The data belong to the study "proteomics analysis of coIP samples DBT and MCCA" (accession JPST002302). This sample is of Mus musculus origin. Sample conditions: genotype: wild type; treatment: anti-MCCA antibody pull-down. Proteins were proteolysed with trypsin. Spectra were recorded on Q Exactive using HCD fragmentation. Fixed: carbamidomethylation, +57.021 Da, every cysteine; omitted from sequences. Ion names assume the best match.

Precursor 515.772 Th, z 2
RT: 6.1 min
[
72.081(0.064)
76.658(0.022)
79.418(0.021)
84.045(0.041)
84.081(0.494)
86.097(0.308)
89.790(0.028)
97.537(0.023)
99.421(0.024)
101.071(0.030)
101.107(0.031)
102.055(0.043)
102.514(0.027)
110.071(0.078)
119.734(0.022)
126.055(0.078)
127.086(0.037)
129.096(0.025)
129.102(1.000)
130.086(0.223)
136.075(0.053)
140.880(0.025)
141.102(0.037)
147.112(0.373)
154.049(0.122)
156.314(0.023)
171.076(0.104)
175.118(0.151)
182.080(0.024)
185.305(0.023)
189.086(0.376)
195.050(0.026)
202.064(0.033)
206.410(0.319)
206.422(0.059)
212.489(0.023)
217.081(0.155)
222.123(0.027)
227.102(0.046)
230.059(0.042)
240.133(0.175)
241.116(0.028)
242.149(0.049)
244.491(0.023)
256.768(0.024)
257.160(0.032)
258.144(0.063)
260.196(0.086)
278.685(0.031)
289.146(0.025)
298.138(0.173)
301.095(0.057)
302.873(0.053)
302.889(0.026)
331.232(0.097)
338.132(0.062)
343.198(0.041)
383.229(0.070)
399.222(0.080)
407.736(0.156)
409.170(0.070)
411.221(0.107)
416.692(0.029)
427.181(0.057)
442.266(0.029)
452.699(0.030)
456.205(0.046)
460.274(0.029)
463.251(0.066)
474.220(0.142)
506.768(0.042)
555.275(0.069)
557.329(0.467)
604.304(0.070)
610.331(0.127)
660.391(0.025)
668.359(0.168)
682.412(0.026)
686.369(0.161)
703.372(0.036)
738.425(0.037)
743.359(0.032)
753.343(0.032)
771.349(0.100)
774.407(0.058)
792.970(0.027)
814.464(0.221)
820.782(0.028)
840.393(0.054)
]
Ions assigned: 147.112 [y1 +K] | 260.196 [y2 +I] | 331.232 [y3 +A] | 460.274 [y4 +E] | 557.329 [y5 +P] | 686.369 [y6 +E] | 814.464 [y7 +K] | 407.736 [y7(2+)] | 217.081 [b2 +SE] | 474.220 [b4 +KE] | 771.349 [b7 +PEA] | 129.102 [y1-18] | 130.086 [y1-17] | 442.266 [y4-18] | 668.359 [y6-18] | 399.222 [y7-17(2+)] | 463.251 [y8-18(2+)] | 456.205 [b4-18] | 753.343 [b7-18] | 189.086 [a2] | 743.359 [a7] | 506.768 [p-18(2+)] | 298.138 [internal PEA] | 411.221 [internal PEAI] | 427.181 [internal EPEA] | 84.045 [immonium E-18] | 84.081 [immonium K-17] | 86.097 [immonium L/I] | 101.107 [immonium K] | 102.055 [immonium E]
Proposed sequence: SEKEPEAIK, probability 0.99
Mods: none | Chemical formula: C44H75N11O17 | Theoretical neutral mass: 1029.5342 Da | Intensity explained: 64% | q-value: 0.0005 | Source protein: Titin (Ttn, A2ASS6) | Stretches of unproven order: S1-E2